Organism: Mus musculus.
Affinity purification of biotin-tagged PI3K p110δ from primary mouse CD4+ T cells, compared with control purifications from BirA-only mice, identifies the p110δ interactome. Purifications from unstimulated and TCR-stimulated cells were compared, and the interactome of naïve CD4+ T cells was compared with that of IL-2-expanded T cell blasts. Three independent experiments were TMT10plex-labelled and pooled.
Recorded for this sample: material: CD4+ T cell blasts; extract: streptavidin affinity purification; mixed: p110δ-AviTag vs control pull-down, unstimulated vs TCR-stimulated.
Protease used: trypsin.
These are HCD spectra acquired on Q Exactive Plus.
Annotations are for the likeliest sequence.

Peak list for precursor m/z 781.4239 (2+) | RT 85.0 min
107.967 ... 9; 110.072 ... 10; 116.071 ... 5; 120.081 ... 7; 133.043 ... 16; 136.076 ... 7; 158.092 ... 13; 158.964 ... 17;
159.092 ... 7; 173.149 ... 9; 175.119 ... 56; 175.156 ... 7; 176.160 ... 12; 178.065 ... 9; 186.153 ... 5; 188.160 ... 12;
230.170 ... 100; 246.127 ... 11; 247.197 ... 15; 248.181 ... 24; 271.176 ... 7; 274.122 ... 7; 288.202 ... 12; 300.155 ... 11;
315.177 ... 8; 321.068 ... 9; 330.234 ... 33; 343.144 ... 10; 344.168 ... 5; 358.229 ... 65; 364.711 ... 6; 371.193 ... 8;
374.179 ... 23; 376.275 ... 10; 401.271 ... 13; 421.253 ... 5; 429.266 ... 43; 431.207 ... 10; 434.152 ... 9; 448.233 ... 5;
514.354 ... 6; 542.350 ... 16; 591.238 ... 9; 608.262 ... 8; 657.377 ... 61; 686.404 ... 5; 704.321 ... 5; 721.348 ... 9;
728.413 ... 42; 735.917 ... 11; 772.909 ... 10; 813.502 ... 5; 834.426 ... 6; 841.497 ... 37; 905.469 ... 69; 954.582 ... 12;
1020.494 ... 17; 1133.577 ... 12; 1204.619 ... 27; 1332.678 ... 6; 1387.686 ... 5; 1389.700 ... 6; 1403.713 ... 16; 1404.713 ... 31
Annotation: 175.119: y(1) +R, 288.202: y(2) +L, 448.233: y(3) +C[Carbamidomethyl], 608.262: y(4) +C[Carbamidomethyl], 721.348: y(5) +L, 834.426: y(6) +I, 905.469: y(7) +A, 1020.494: y(8) +D, 1133.577: y(9) +I, 1204.619: y(10) +A, 358.229: b(1) +[TMT6plex]-Q, 429.266: b(2) +A, 542.350: b(3) +I, 657.377: b(4) +D, 728.413: b(5) +A, 841.497: b(6) +I, 954.582: b(7) +L, 158.092: y(1)-17, 271.176: y(2)-17, 431.207: y(3)-17, 591.238: y(4)-17, 704.321: y(5)-17, 330.234: a(1), 401.271: a(2), 514.354: a(3), 813.502: a(6), 772.909: precursor-17^2+, 246.127: int. LC[Carbamidomethyl]-28, 274.122: int. LC[Carbamidomethyl], 300.155: int. AID, 321.068: int. C[Carbamidomethyl]C[Carbamidomethyl], 371.193: int. AIDA, 434.152: int. LC[Carbamidomethyl]C[Carbamidomethyl], 133.043: C(cam) immonium, 230.170: whole tag
Hits: {"[TMT6plex]-QAIDAILC[Carbamidomethyl]C[Carbamidomethyl]LR": 0.99}
Calculated monoisotopic mass: 1560.8319 Da; Error: +0.9 ppm; Share of listed intensity explained: 72%; Bond coverage: 10 of 10; Organism: Mus musculus; Precursor neutral mass: 1560.833 Da